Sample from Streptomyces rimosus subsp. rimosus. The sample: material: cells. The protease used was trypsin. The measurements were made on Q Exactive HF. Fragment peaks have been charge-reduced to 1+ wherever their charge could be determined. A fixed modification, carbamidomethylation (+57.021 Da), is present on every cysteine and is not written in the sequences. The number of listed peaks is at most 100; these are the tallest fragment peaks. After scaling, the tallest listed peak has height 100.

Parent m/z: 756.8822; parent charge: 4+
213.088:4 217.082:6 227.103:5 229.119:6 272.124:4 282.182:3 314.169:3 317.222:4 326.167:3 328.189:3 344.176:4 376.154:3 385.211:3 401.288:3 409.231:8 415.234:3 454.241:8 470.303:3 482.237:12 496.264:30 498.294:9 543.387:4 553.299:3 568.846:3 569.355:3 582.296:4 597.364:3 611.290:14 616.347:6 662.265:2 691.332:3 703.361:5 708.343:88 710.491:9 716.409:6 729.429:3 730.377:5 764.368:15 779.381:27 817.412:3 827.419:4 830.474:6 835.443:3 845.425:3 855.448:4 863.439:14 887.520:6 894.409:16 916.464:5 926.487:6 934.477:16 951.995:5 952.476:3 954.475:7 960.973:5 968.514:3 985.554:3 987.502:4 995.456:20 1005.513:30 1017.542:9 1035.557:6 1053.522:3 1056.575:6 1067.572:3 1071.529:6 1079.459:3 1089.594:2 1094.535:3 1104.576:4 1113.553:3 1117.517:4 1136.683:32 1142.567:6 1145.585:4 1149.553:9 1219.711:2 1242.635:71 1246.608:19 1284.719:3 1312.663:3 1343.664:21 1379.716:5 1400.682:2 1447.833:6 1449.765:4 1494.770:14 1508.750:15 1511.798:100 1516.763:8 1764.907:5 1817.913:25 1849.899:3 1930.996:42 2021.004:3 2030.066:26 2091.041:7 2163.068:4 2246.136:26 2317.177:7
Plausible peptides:
1) TATAHPGQVAAVAGFHPGFLVTDAPDSPHR (0.99)
Modifications: none
Molecular formula: C135H202N40O40
Precursor mass error: -0.2 ppm
Bonds covered: 18 of 29
Source protein: Carboxymethylenebutenolidase (clcD, A0ABY3YT36)
Protein positions: 140-169
Precursor neutral mass: 3023.500 Da
Residues the ladder does not order: T1-H5, P6-Q8, G14-F15, P17-F19, P28-R30
Explained peaks:
* 213.088 = int. PD
* 217.082 = int. TD
* 409.231 = y3
* 415.234 = int. PGFL
* 454.241 = a5
* 482.237 = b5
* 496.264 = y4
* 611.290 = y5
* 708.343 = y6
* 764.368 = b8
* 779.381 = y7
* 827.419 = b18-NH3++
* 835.443 = a9
* 845.425 = b9-H2O
* 863.439 = b9
* 894.409 = y8
* 916.464 = b10-H2O
* 934.477 = b10
* 960.973 = y18++
* 987.502 = b11-H2O
* 995.456 = y9
* 1005.513 = b11
* 1104.576 = b12
* 1379.716 = b15
* 1508.750 = y14
* 1516.763 = b16
* 1817.913 = b19
* 1849.899 = y17
* 1930.996 = b20
* 2030.066 = b21
* 2091.041 = y20
* 2246.136 = b23
* 2317.177 = b24